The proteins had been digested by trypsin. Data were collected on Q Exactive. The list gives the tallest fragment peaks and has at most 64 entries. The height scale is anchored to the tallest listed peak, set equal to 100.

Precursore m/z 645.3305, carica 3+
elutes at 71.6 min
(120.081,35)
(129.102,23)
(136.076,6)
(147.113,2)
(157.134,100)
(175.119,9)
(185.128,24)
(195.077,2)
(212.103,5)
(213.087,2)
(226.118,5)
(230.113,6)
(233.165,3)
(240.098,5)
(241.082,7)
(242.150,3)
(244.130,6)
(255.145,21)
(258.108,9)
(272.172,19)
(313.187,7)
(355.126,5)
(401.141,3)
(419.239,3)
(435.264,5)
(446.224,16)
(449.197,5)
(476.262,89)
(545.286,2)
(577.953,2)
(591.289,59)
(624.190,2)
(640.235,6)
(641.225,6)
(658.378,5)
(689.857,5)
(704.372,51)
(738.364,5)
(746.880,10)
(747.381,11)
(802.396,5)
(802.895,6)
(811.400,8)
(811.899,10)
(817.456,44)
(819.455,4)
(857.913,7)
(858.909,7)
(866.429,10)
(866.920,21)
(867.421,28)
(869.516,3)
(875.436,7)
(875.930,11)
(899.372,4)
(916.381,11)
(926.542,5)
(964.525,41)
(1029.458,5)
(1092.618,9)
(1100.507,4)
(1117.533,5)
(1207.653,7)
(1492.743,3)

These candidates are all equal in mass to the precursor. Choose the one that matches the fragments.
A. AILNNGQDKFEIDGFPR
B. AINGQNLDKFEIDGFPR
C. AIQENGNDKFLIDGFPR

Result: C, AIQENGNDKFLIDGFPR. Per candidate, the matched b and y ions number 8 for A, 8 for B and 18 for C.

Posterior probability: 99%
Marked peaks:
175.12	y1
272.17	y2
419.24	y3
476.26	y4
591.29	y5
704.37	y6
817.46	y7
964.53	y8
1092.62	y9
1207.65	y10
689.86	y12^2
1492.74	y13
746.88	y13^2
811.40	y14^2
875.44	y15^2
185.13	b2
313.19	b3
1117.53	b10
255.15	y2-NH3
738.36	y13-NH3^2
802.40	y14-H2O^2
802.90	y14-NH3^2
866.43	y15-H2O^2
866.92	y15-NH3^2
1100.51	b10-NH3
157.13	a2
230.11	int(QE-CO)
240.10	int(QE-H2O)
242.15	int(IQ)
244.13	int(DK)
258.11	int(QE)
401.14	int(NGND)
120.08	immonium F
747.38	y13^2 iso1
811.90	y14^2 iso1
867.42	y15-NH3^2 iso1
875.93	y15^2 iso1